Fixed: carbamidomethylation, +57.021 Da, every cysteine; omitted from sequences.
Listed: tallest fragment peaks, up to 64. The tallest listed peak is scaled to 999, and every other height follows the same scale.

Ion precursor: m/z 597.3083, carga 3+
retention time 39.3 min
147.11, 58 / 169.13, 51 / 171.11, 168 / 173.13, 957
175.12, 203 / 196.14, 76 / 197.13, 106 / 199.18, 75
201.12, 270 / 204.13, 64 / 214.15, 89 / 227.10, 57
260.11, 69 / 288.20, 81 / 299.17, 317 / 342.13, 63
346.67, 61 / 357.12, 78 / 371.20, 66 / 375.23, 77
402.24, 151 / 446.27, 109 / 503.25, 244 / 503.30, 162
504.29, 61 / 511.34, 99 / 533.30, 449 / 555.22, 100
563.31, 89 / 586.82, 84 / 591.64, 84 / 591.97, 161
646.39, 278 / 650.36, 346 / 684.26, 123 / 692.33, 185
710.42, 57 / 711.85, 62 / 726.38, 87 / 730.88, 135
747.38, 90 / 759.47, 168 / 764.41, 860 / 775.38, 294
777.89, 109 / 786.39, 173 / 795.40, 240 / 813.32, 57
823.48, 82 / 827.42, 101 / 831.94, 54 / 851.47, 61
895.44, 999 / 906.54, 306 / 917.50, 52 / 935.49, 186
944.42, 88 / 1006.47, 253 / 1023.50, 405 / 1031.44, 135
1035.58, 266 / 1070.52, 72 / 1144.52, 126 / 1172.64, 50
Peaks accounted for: 173.13 (a2); 175.12 (y1); 201.12 (b2); 375.23 (y3); 446.27 (y4); 533.30 (y5); 586.82 (y10^2); 646.39 (y6); 730.88 (y13^2); 759.47 (y7); 786.39 (y14-H2O^2); 795.40 (y14^2); 906.54 (y8); 1031.44 (b9); 1035.58 (y9); 1144.52 (b10); 1172.64 (y10)
Plausible peptides: {"SLESSNHEFLLSAVTR": "99%"}
Modifications: none
Elemental formula: C77H124N22O27
Mass error: +1.4 ppm
Intensity explained: 36%
Backbone bonds with an ion: 11 of 15
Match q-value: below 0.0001
Taxon: Saccharomyces cerevisiae
Order not shown by the fragments: S1-L2, S4-N6, V14-T15

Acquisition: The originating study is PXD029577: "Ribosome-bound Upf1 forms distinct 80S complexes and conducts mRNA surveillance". Biological source: Saccharomyces cerevisiae. Recorded for this sample: method: Orbitrap Fusion Lumos, C-terminal FLAG tag dataset. Proteins were proteolysed with trypsin.